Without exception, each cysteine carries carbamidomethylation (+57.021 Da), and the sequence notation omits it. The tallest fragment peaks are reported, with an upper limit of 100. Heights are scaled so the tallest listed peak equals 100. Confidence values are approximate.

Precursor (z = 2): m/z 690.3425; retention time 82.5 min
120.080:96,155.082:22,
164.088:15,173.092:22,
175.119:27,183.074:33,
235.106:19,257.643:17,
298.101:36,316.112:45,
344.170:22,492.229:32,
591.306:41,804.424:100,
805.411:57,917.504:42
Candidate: EADFINVVMWR
Estimated confidence: very high
Close rivals: nothing close
Modified residues: none
Formula: C63H94N16O17S
Precursor error: +0.1 ppm
Intensity explained: 74%
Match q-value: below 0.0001
Protein match: Single-stranded DNA-binding protein (ssb, P66854)
Organism: Streptococcus pneumoniae
Neutral mass: 1378.670 Da
Matched peaks: immonium F at 120.08, a2 at 173.09, y1 at 175.12, b2-H2O at 183.07, b3-H2O at 298.10, b3 at 316.11, y2-NH3 at 344.17, y4 at 591.31, y6 at 804.42, y7 at 917.50

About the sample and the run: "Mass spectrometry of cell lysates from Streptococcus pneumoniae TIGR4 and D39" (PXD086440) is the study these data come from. Organisms in this study: Streptococcus pneumoniae TIGR4 and Streptococcus pneumoniae D39. Experimental condition: strain: D39; genotype: wild type; material: cell lysate; extract: size-exclusion fractions 4-5, >10 kDa, SDS-PAGE band. The peptides come from proteins digested with trypsin. Source instrument: Q Exactive HF.